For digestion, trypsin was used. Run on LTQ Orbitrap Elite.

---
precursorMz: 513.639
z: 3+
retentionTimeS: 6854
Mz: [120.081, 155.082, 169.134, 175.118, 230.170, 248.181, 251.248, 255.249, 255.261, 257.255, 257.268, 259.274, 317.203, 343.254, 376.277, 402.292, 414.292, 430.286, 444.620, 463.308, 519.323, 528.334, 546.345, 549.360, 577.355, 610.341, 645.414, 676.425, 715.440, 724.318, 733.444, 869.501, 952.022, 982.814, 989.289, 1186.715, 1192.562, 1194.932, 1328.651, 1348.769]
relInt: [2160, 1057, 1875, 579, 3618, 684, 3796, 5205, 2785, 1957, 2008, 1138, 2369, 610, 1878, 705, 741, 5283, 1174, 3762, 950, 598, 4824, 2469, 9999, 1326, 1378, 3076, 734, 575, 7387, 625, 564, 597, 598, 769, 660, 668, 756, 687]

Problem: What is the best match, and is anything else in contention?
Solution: (tmt)-SLFVGPVM(ox)SK(tmt)
Posterior probability: 0.99

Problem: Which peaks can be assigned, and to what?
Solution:
- imm F, 120.081
- internal GP, 155.082
- cleaved tag, 230.170
- b1, 317.203
- y1, 376.277
- a2, 402.292
- b2, 430.286
- y2, 463.308
- y3-CH4SO, 546.345
- a3, 549.360
- b3, 577.355
- y3, 610.341
- y4-CH4SO, 645.414
- b4, 676.425
- b5-H2O, 715.440
- b5, 733.444

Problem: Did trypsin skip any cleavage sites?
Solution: No missed sites.

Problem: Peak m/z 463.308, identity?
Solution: It is y2 at m/z 463.308: the last 2 residues (SK), charge 1+.

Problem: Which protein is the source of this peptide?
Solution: Fumarylacetoacetase (A0A3Q2CAJ6), residues 62 to 71 (not unique: other genes encoding it, 1).

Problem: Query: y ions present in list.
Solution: y1, y2 and y3.